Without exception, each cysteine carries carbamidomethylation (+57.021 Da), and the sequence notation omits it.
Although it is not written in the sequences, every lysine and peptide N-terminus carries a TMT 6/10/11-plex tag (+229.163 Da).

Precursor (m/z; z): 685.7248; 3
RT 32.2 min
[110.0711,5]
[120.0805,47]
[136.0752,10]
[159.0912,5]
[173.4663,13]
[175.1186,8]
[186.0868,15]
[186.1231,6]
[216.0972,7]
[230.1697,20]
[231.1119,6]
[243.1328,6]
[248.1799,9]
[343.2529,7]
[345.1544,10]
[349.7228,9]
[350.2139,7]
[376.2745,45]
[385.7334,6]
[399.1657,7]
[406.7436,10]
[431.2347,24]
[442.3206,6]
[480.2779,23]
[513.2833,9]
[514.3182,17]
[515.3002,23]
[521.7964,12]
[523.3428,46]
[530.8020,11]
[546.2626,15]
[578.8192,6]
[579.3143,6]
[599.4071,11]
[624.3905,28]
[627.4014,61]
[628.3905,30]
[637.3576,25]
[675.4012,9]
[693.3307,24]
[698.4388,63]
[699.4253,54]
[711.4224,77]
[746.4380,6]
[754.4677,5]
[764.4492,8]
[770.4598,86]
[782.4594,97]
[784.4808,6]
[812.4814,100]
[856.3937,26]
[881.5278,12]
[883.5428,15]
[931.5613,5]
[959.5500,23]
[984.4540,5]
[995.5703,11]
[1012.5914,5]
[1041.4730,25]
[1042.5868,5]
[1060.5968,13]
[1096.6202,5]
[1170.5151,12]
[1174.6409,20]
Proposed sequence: IGGGIANFTNVASTFK (prob. 0.99)
Molecular formula: C88[13C]8H153N21[15N]2O26
Calculated monoisotopic mass: 2054.1566 Da
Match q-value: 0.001
From protein: ATP citrate synthase (CTHT_0015970, G0S248)
Protein positions: 395-410
Neutral mass: 2054.153 Da
Residues whose order the peaks leave open: none
Marked peaks: {"120.0805": "imm F", "186.0868": "AN internal", "216.0972": "TN internal", "230.1697": "whole tag", "343.2529": "b1", "376.2745": "y1", "514.3182": "b4", "523.3428": "y2", "599.4071": "a5", "624.3905": "y3", "627.4014": "b5", "698.4388": "b6", "711.4224": "y4", "764.4492": "y5-H2O", "782.4594": "y5", "784.4808": "a7", "812.4814": "b7", "881.5278": "y6", "959.5500": "b8", "995.5703": "y7", "1042.5868": "b9-H2O", "1060.5968": "b9", "1096.6202": "y8", "1174.6409": "b10"}

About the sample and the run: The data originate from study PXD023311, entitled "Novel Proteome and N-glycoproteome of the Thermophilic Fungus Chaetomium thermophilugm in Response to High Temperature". Source species: Thermochaetoides thermophila. The sample: strain: CGMCC 3.17990; material: mycelium; medium: CCM medium; time: 3 days growth; temperature: 30, 50 and 55 °C mixed in one TMT set; fraction: 15. Protein cleavage by trypsin. Acquisition details: instrument Q Exactive Plus, fragmentation HCD.